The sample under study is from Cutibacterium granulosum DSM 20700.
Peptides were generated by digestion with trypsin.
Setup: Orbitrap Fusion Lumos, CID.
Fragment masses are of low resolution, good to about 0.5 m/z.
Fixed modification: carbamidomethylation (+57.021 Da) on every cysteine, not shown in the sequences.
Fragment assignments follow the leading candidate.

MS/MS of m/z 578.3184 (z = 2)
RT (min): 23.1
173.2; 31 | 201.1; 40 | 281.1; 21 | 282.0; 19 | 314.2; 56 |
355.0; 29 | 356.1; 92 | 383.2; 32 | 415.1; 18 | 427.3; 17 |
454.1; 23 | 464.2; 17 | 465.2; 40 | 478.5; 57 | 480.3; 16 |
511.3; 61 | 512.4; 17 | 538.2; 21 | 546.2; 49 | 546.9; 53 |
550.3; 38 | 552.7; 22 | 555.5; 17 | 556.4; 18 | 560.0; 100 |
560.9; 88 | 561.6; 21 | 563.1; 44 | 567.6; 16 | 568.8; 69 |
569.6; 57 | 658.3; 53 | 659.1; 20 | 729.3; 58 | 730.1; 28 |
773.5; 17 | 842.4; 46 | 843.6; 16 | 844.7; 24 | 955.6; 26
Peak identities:
383.2 → y3 +AHR
454.1 → y4 +A
511.3 → y5 +G
658.3 → y6 +M[+15.9949]
729.3 → y7 +A
842.4 → y8 +L
955.6 → y9 +I
478.5 → y9(2+)
201.1 → b2 +TV
314.2 → b3 +I
427.3 → b4 +L
773.5 → b8
480.3 → b5-H2O
173.2 → a2
512.4 → y5 M+1
659.1 → y6 M+1
843.6 → y8 M+1
Plausible peptides:
- TVILAM[+15.9949]GAAHR (high, 99%)
Mods: oxidation on M6
Formula: C49H86N16O14S
Monoisotopic mass: 1154.6230 Da
Matched intensity: 39%
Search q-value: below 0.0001
Taxon: Cutibacterium granulosum
Observed mass: 1154.622 Da
Order not shown by the fragments: T1-V2, A9-R11